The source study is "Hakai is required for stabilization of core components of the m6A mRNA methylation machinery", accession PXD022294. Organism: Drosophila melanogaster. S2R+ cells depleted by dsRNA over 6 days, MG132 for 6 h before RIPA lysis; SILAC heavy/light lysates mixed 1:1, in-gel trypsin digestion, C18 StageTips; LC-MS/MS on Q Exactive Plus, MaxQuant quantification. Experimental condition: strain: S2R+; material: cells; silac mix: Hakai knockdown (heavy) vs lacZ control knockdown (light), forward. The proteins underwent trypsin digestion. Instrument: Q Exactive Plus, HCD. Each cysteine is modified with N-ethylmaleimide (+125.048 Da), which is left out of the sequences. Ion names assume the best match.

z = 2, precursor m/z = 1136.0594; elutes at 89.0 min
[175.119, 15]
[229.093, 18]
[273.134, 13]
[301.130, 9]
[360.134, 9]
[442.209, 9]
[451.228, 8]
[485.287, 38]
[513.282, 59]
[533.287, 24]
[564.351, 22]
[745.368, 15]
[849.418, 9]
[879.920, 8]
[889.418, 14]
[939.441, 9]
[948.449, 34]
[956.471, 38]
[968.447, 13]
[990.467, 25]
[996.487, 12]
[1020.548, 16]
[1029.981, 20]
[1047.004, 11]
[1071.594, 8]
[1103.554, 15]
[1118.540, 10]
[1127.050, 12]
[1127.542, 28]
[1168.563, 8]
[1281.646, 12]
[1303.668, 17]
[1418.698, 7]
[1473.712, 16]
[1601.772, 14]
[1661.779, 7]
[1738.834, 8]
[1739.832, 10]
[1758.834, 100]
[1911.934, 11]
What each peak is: 175.119 y1 | 273.134 int YH-CO | 301.130 int YH | 485.287 a4 | 513.282 b4 | 533.287 y4 | 745.368 y6 | 879.920 y16^2 | 889.418 y8 | 939.441 y17-H2O^2 | 948.449 y17^2 | 968.447 b8 | 990.467 y9 | 1029.981 y18^2 | 1103.554 y10 | 1127.050 p-H2O^2 | 1127.542 p-NH3^2 | 1168.563 b10 | 1281.646 b11 | 1303.668 y12 | 1418.698 y13 | 1661.779 y15 | 1738.834 b16 | 1739.832 b16 isotope | 1758.834 y16
Proposed peptide: VIYHPNEDTVITGSPDMNIR
Match probability: 99%
Mods: none
Precursor error: +1.8 ppm
Protein's organism: Drosophila melanogaster